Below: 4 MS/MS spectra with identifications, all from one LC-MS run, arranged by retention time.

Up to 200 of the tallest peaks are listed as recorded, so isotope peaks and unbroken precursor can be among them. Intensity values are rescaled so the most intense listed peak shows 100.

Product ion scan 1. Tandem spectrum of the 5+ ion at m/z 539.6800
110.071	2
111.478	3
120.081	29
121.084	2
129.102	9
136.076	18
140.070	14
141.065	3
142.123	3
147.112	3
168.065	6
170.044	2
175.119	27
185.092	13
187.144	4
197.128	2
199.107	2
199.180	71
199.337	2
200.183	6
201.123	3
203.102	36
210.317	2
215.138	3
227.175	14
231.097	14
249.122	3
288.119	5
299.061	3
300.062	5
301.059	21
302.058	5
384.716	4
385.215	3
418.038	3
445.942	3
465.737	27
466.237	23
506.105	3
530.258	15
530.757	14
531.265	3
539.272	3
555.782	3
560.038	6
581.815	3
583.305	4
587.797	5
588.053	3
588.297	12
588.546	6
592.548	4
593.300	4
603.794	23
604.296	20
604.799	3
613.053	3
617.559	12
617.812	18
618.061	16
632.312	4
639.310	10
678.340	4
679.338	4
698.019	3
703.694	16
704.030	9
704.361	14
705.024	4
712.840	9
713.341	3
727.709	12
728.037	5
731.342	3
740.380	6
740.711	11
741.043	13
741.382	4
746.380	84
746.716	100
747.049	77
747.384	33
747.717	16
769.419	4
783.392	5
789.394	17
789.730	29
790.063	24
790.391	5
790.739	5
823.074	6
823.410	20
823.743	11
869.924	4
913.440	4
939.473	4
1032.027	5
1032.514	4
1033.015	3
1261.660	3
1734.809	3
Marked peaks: y1 175.119; y7^2+ 465.737; y8^2+ 530.258; y9^2+ 603.794; y10^2+ 639.310; y11^2+ 712.840; y17^3+ 703.694; y19^3+ 746.380; y20^3+ 789.394; y21^3+ 823.074; b2 227.175; y5-17 679.338; y7-17 913.440; a2 199.180; internal-IT-28 187.144; internal-IT-18 197.128; internal-TE-28 203.102; internal-IT 215.138; internal-TE 231.097; internal-TEG 288.119; immonium H 110.071; immonium F 120.081; immonium Y 136.076; immonium F isotope 121.084; a2 isotope 200.183; y7^2+ isotope 466.237; y8^2+ isotope 530.757; y9^2+ isotope 604.296; y9^2+ 2nd isotope 604.799; y17^3+ isotope 704.030; y17^3+ 2nd isotope 704.361; y11^2+ isotope 713.341; y19^3+ isotope 746.716; y19^3+ 2nd isotope 747.049; y19^3+ 3rd isotope 747.384; y20^3+ isotope 789.730; y20^3+ 2nd isotope 790.063; y20^3+ 3rd isotope 790.391; y21^3+ isotope 823.410; y21^3+ 2nd isotope 823.743
Peptide call: LITEGASKRIAEFAFEYARNNHR via the M+1 peak - probable
Elemental formula: C119H185N37O35 | Calculated mass: 2692.3834 Da | Observed mass: 2693.364 Da (M+1 peak)

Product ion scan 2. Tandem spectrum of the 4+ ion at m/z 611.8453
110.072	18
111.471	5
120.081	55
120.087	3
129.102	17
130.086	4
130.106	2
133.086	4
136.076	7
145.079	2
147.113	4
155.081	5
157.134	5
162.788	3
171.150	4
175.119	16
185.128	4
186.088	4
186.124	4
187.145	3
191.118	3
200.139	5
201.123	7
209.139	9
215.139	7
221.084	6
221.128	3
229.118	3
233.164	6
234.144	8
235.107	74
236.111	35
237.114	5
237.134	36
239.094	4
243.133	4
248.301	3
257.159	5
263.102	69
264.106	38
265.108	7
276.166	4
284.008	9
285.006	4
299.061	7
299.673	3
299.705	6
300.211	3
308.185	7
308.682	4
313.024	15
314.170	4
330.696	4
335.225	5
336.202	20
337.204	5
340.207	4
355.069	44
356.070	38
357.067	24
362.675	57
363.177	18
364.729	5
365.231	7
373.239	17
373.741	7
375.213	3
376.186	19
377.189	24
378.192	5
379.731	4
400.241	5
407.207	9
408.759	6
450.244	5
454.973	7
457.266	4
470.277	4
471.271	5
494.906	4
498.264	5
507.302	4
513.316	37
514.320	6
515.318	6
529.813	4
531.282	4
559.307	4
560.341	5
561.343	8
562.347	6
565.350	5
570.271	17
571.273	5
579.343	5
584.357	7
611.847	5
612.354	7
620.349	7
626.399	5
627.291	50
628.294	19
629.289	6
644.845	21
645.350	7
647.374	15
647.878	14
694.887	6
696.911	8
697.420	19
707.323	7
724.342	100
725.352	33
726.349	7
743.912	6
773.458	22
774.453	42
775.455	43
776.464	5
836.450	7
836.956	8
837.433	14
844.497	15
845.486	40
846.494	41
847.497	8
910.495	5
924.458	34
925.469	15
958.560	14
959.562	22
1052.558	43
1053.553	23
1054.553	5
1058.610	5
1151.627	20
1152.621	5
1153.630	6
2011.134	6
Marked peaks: y1 175.119; y2 276.166; y3 407.207; y4 570.271; y5 627.291; y6 724.342; y6^2+ 362.675; y7 837.433; y8 924.458; y9 1052.558; y10 1151.627; y11^2+ 644.845; y13^2+ 743.912; y15^2+ 836.450; b4 513.316; b4^2+ 257.159; b5 626.399; b6 773.458; b7 844.497; b8 958.560; b11^2+ 647.374; b12^2+ 696.911; y6-17 707.323; b8-17^2+ 471.271; parent^4+ 611.847; internal-PG 155.081; internal-AN 186.088; internal-SL 201.123; internal-VH-28 209.139; internal-LD 229.118; internal-VH 237.134; internal-VVH 336.202; internal-HVK 365.231; internal-DLF 376.186; internal-NVVH 450.244; immonium H 110.072; immonium F 120.081; immonium Y 136.076; internal-VVH isotope 337.204; y6^2+ isotope 363.177; b4 isotope 514.320; y4 isotope 571.273; y5 isotope 628.294; y11^2+ isotope 645.350; b11^2+ isotope 647.878; y6 isotope 725.352; y15^2+ isotope 836.956; y8 isotope 925.469; y9 isotope 1053.553; y9 2nd isotope 1054.553; y10 isotope 1152.621; y10 2nd isotope 1153.630
Peptide call: RKLDLFANVVHVKSLPGYMTR - secure
Elemental formula: C111H182N32O28S | Calculated mass: 2443.3522 Da | Precursor error: -0.0 ppm | Observed mass: 2443.352 Da

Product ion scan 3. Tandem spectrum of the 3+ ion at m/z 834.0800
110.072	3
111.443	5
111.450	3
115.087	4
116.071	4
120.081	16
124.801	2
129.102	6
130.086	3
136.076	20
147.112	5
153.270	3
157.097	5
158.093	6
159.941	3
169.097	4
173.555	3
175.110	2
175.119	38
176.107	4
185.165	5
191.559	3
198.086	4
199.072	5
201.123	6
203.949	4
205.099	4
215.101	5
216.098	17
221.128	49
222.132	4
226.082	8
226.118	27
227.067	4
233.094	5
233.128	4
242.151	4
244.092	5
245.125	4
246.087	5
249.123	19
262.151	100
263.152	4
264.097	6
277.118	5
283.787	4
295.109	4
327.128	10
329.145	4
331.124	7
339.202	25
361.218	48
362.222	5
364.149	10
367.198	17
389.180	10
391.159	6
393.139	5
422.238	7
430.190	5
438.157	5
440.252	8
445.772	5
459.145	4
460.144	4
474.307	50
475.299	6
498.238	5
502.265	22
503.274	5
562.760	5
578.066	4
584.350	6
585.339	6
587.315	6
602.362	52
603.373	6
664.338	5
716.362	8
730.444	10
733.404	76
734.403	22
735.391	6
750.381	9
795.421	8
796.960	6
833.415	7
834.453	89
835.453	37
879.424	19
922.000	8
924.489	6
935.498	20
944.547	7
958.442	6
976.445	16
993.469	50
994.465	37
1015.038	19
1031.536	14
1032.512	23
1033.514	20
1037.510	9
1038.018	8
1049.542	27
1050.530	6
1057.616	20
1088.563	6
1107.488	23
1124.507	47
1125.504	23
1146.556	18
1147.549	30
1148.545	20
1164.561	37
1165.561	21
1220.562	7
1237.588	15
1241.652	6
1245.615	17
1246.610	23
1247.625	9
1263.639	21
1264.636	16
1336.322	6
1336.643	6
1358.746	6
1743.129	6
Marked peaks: y1 175.119; y2 262.151; y3 361.218; y4 474.307; y5 602.362; y6 733.404; y8 935.498; y9 1049.542; y10 1164.561; y11 1263.639; b3 389.180; b4 502.265; b6 750.381; b7 879.424; b8 993.469; b9 1124.507; b10 1237.588; y1-17 158.093; y2-17 245.125; y5-18 584.350; y5-17 585.339; y9-18 1031.536; y9-17 1032.512; y10-18 1146.556; y10-17 1147.549; y11-18 1245.615; y11-17 1246.610; b8-17 976.445; b9-17 1107.488; b10-17 1220.562; a2 233.128; internal-NT-18 198.086; internal-TM-28 205.099; internal-VD 215.101; internal-NT 216.098; internal-TF-28 221.128; internal-EN-18 226.082; internal-PQ 226.118; internal-TM 233.094; internal-QI 242.151; internal-EN 244.092; internal-TF 249.123; internal-FE 277.118; internal-VDN 329.145; internal-DNT 331.124; internal-PQI 339.202; internal-FEN 391.159; internal-VDNT 430.190; internal-PQIT 440.252; internal-PQITF 587.315; internal-PQITFE 716.362; immonium F 120.081; immonium Y 136.076; internal-TF-28 isotope 222.132; y2 isotope 263.152; y3 isotope 362.222; y6 isotope 734.403; b8 isotope 994.465; y9-17 isotope 1033.514; b9 isotope 1125.504; y10-17 isotope 1148.545; y10 isotope 1165.561; y11 isotope 1264.636
Peptide call: YPQITFENMIVDNTTMQLVSR - secure
Elemental formula: C109H174N28O35S2 | Calculated mass: 2499.2138 Da | Precursor error: +1.8 ppm | Observed mass: 2499.218 Da

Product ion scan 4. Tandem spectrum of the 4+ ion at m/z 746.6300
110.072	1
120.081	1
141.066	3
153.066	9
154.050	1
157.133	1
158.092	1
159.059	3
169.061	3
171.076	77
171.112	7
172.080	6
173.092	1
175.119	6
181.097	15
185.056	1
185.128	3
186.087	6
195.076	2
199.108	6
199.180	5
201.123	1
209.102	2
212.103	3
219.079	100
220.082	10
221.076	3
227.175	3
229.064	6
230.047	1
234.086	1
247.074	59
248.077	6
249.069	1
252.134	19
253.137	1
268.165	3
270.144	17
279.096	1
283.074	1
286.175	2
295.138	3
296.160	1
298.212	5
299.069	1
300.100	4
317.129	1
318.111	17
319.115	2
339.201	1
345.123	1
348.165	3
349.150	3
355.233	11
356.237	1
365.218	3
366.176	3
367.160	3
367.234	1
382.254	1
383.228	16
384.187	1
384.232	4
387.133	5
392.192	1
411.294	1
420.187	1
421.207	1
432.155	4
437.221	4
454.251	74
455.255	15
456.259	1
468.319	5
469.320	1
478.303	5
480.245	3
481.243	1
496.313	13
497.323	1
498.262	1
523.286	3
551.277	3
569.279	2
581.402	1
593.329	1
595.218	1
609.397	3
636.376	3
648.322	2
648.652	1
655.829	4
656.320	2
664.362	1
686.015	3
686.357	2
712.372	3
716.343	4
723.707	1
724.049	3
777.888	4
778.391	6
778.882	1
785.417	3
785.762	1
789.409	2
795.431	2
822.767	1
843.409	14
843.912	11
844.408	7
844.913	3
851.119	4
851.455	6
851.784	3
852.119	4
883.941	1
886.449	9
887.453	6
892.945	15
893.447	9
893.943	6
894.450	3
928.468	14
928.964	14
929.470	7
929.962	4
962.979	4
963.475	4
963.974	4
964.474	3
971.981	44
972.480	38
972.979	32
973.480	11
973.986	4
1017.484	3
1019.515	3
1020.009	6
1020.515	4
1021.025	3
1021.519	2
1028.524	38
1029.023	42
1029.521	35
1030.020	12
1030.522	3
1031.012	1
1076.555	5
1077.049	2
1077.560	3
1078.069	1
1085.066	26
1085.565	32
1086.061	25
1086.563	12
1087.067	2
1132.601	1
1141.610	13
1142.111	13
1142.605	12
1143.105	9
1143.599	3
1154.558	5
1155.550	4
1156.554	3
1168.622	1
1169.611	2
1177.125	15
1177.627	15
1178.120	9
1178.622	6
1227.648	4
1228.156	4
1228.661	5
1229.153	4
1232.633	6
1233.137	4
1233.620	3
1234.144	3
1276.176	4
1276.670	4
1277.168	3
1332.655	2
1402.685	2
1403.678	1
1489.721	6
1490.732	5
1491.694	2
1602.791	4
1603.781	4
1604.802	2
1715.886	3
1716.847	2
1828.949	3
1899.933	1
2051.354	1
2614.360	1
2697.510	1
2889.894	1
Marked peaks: y1 175.119; y4 454.251; y5 569.279; y6 716.343; y8 886.449; y9 1017.484; y10 1154.558; y11^2+ 655.829; y12^2+ 712.372; y13^2+ 777.888; y14^2+ 843.409; y15^2+ 892.945; y16^2+ 928.468; y17^2+ 971.981; y17^3+ 648.322; y18^2+ 1028.524; y18^3+ 686.015; y19^2+ 1085.066; y19^3+ 723.707; y20^2+ 1141.610; y21^2+ 1177.125; y22^2+ 1227.648; y23^2+ 1276.176; y23^3+ 851.119; b2 247.074; b3 318.111; b4 432.155; b17 1828.949; y1-17 158.092; y4-17 437.221; y15-18^2+ 883.941; y17-18^2+ 962.979; y18-18^2+ 1019.515; y18-17^2+ 1020.009; y19-17^2+ 1076.555; y20-18^2+ 1132.601; y21-17^2+ 1168.622; b2-18 229.064; b3-18 300.100; a2 219.079; internal-AL-28 157.133; internal-AV 171.112; internal-TA 173.092; internal-PT-18 181.097; internal-AL 185.128; internal-AN 186.087; internal-PT 199.108; internal-LL-28 199.180; internal-LS 201.123; internal-HA 209.102; internal-NP 212.103; internal-LL 227.175; internal-PTA-18 252.134; internal-TAL-18 268.165; internal-PTA 270.144; internal-TAL 286.175; internal-ALL 298.212; internal-MAN 317.129; internal-PTAL 383.228; internal-ANPT 384.187; internal-ALLL 411.294; internal-PTALL 496.313; internal-PTALLL 609.397; immonium H 110.072; immonium F 120.081; a2 isotope 220.082; b2 isotope 248.077; internal-PTA-18 isotope 253.137; b3 isotope 319.115; internal-PTAL isotope 384.232; y4 isotope 455.255; y4 2nd isotope 456.259; y17^3+ isotope 648.652; y13^2+ isotope 778.391; y14^2+ isotope 843.912; y14^2+ 2nd isotope 844.408; y14^2+ 3rd isotope 844.913; y23^3+ isotope 851.455; y23^3+ 2nd isotope 851.784; y23^3+ 3rd isotope 852.119; y8 isotope 887.453; y15^2+ isotope 893.447; y15^2+ 2nd isotope 893.943; y15^2+ 3rd isotope 894.450; y16^2+ isotope 928.964; y16^2+ 2nd isotope 929.470; y17-18^2+ isotope 963.475; y17-18^2+ 2nd isotope 963.974; y17-18^2+ 3rd isotope 964.474; y17^2+ isotope 972.480; y17^2+ 2nd isotope 972.979; y17^2+ 3rd isotope 973.480; y18-17^2+ isotope 1020.515; y18-17^2+ 2nd isotope 1021.025; y18-17^2+ 3rd isotope 1021.519; y18^2+ isotope 1029.023; y18^2+ 2nd isotope 1029.521; y18^2+ 3rd isotope 1030.020; y19-17^2+ isotope 1077.049; y19-17^2+ 2nd isotope 1077.560; y19-17^2+ 3rd isotope 1078.069; y19^2+ isotope 1085.565; y19^2+ 2nd isotope 1086.061; y19^2+ 3rd isotope 1086.563; y20^2+ isotope 1142.111; y20^2+ 2nd isotope 1142.605; y20^2+ 3rd isotope 1143.105; y21^2+ isotope 1177.627; y21^2+ 2nd isotope 1178.120; y21^2+ 3rd isotope 1178.622; y22^2+ isotope 1228.156; y22^2+ 2nd isotope 1228.661; y22^2+ 3rd isotope 1229.153; y23^2+ isotope 1276.670; y23^2+ 2nd isotope 1277.168
Peptide call: DMANPTALLLSAVMMLRHMGLFDHAAR via the M+1 peak - probable
Elemental formula: C129H212N38O35S4 | Calculated mass: 2981.4860 Da | Observed mass: 2982.491 Da (M+1 peak)

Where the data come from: The sample originates from Homo sapiens. The digestion used trypsin. Fragmented by HCD.